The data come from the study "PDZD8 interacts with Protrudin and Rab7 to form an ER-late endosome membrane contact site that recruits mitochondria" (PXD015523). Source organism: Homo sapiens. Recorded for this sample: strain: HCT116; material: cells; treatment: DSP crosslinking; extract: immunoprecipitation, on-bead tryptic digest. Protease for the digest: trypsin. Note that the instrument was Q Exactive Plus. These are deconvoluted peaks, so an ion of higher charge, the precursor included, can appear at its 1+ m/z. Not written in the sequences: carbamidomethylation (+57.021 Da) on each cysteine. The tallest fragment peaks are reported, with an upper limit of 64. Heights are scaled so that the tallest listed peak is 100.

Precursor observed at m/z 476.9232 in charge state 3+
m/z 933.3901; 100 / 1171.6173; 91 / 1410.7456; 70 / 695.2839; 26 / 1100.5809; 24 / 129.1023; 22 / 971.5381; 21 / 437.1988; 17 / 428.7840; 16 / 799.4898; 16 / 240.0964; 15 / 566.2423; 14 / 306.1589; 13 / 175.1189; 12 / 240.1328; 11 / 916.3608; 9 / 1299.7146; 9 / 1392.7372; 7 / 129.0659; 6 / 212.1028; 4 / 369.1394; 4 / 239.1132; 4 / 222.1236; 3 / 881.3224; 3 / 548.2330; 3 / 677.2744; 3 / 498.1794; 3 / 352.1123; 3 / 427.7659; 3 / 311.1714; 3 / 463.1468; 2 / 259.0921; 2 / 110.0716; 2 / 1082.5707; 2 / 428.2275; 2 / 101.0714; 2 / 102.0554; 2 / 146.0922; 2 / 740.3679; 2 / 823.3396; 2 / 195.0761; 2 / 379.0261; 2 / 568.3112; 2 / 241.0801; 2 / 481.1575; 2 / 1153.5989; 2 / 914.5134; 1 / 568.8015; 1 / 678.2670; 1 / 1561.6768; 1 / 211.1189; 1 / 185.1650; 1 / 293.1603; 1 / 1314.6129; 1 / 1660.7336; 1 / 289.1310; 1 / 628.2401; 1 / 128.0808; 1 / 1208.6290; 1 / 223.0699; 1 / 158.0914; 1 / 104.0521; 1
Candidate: EKAEGDVAALNRR
Estimated confidence: confident
Alternative assignments: none
Mods: none
Elemental formula: C58H101N21O21
Theoretical neutral mass: 1427.7481 Da
Explained intensity: 33%
Taxon: Homo sapiens
Order not fixed by the main ion series: V7-R12
Fragment annotation:
m/z 102.0554: a(1)+
m/z 158.0914: y(1)-NH3+
m/z 175.1189: y(1)+
m/z 240.1328: b(2)-H2O+
m/z 311.1714: b(3)-H2O+
m/z 799.4898: y(7)+
m/z 914.5134: y(8)+
m/z 971.5381: y(9)+
m/z 1082.5707: y(10)-H2O+
m/z 1100.5809: y(10)+
m/z 1153.5989: y(11)-H2O+
m/z 1171.6173: y(11)+
m/z 1299.7146: y(12)+